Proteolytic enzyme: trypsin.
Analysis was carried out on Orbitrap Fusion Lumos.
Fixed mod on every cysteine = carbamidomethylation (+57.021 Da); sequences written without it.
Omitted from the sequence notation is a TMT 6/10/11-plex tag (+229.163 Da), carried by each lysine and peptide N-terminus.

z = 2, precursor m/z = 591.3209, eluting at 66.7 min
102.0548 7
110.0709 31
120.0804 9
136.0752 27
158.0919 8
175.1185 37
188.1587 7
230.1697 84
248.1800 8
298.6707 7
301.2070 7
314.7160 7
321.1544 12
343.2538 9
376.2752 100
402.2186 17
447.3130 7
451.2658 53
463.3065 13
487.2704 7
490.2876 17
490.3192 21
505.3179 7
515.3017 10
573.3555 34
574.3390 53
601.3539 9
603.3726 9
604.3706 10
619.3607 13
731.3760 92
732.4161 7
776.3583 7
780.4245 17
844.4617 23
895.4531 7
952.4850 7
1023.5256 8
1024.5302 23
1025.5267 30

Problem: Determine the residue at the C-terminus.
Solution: That is arginine (R).

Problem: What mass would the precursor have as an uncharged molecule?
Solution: Applying (m/z − 1.00728) × 2 yields 1180.627 Da.

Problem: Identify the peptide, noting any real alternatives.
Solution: GDLTDIYR (prob. 0.99)

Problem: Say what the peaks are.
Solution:
136.0752: imm Y
158.0919: y1-NH3
175.1185: y1
230.1697: cleaved tag
321.1544: y2-NH3
402.2186: b2
451.2658: y3
515.3017: b3
731.3760: b5
780.4245: y6
844.4617: b6
895.4531: y7